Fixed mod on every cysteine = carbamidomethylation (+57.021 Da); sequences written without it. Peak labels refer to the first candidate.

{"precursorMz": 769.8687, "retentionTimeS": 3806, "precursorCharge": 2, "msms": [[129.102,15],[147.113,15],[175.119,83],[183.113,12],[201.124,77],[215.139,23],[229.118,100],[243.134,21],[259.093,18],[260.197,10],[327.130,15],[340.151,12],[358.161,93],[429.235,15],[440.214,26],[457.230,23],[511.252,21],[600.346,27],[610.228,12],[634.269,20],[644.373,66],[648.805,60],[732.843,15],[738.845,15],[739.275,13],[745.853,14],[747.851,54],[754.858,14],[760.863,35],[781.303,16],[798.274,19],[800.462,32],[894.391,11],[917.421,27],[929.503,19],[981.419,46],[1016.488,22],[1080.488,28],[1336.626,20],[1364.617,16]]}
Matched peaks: 175.119: y1 +R, 644.373: y6, 800.462: y8 +GV, 929.503: y9 +E, 648.805: y12^2+ +SE[Cation:Na]E, 243.134: b2 +LE, 610.228: b5 +SE[Cation:Na]E, 739.275: b6 +E, 1364.617: b13, 215.139: a2, 1336.626: a13, 760.863: precursor-H2O^2+
Likeliest peptide: LESEEEGVPSTAIR with a sodium ion in place of a proton (+21.982 Da) (unlocalised) (confidence 0.40); else something unlisted (confidence 0.60)
Observed mass: 1537.723 Da

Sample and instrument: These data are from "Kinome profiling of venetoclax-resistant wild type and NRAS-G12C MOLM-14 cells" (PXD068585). Material from Homo sapiens was analysed. The study asks how acute myeloid leukemia cells become resistant to venetoclax and gilteritinib, with RAS pathway stimulation as the suspected cause. Kinome profiling by multiplexed kinase inhibitor bead enrichment compared MOLM-14 cells with wild type or G12C-mutant NRAS, either treatment-naive or venetoclax resistant. Sample details: strain: MOLM-14; material: cells; genotype: NRAS G12C; extract: multiplexed kinase inhibitor bead enrichment. The digesting enzyme was trypsin. Instrument: Q Exactive HF; fragmentation: HCD.